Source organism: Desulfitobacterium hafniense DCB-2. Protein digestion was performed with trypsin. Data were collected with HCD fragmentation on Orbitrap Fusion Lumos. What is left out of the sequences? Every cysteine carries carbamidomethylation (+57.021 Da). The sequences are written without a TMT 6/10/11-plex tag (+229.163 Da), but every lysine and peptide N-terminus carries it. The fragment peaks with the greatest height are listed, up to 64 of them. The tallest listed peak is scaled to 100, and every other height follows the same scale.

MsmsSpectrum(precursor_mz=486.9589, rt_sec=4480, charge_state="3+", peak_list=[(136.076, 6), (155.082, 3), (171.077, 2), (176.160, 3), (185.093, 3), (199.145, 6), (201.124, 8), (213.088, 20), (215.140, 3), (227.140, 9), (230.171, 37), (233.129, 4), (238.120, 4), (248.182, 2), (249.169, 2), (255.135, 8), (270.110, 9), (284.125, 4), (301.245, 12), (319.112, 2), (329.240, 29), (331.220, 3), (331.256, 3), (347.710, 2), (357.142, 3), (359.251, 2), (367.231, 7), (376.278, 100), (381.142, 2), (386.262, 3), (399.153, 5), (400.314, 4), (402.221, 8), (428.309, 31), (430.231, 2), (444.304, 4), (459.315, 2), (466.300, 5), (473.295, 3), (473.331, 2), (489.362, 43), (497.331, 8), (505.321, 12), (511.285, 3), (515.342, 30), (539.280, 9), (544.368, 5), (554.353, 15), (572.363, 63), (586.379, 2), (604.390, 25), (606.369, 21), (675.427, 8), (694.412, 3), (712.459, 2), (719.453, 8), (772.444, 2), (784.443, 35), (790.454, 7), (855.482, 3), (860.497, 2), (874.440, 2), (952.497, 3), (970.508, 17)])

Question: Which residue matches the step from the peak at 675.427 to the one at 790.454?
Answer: The residue matching the gap of 115.027 is aspartate (D), residue mass 115.027.

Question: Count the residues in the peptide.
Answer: Residues: 10.

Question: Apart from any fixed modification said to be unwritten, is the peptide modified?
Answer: No.

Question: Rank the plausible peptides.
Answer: VVSGPDADIK
P(correct): 0.99

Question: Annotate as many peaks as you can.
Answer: 376.278: y1; 572.363: b4; 489.362: y2; 230.171: tag ion; 784.443: b6; 428.309: b2; 515.342: b3; 329.240: b1; 604.390: y3; 213.088: internal PD; 970.508: b8; 554.353: b4-H2O; 301.245: a1; 270.110: internal GPD; 675.427: y4; 497.331: b3-H2O; 790.454: y5; 544.368: a4; 399.153: internal PDAD; 400.314: a2; 284.125: internal PDA; 952.497: b8-H2O; 185.093: internal PD-CO; 855.482: b7; 155.082: internal GP; 357.142: internal SGPD; 359.251: y1-NH3; 586.379: y3-H2O; 772.444: y5-H2O

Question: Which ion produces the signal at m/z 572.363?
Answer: The m/z 572.363 peak is b4, meaning the first 4 residues (VVSG), charge 1+.

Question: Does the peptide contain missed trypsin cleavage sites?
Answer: No site was missed.